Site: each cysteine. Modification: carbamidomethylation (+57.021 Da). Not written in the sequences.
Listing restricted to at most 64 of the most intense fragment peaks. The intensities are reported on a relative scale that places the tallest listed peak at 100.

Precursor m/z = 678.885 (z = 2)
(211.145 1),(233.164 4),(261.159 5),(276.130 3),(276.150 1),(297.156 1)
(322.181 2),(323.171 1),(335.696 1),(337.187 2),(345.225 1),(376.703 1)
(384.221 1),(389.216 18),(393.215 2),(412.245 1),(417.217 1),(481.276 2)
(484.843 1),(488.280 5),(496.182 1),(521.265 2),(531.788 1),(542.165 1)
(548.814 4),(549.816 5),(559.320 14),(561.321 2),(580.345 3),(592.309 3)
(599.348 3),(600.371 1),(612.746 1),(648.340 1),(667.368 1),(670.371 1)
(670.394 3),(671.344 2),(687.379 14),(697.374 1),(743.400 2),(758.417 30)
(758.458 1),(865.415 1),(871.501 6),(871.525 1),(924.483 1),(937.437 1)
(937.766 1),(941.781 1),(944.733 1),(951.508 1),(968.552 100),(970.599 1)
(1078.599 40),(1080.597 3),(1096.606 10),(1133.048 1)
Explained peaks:
211.145: PI internal
233.164: a2
261.159: b2
384.221: IAQA internal
389.216: b3
481.276: PIAQA internal
488.280: y4
548.814: y10++
559.320: y5
580.345: PIAQAV internal
599.348: b5
670.371: prec-NH3++
670.394: b6
687.379: y6
758.417: y7
871.501: y8
951.508: y9-NH3
968.552: b9
1078.599: y10-H2O
1096.606: y10
Putative peptide: LFQPIAQAVVDR (prob. 99%)
Molecular formula: C62H101N17O17
Monoisotopic mass: 1355.7561 Da
Explained intensity: 82%
Backbone bonds with an ion: 8 of 11
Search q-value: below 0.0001
Neutral mass: 1355.755 Da

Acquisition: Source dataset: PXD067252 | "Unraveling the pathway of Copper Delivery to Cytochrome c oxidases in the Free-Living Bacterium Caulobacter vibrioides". In terms of species, the sample is from Caulobacter vibrioides NA1000. Sample details: strain: NA1000; material: whole cells. Digestion was done with trypsin. These spectra were measured on timsTOF Pro.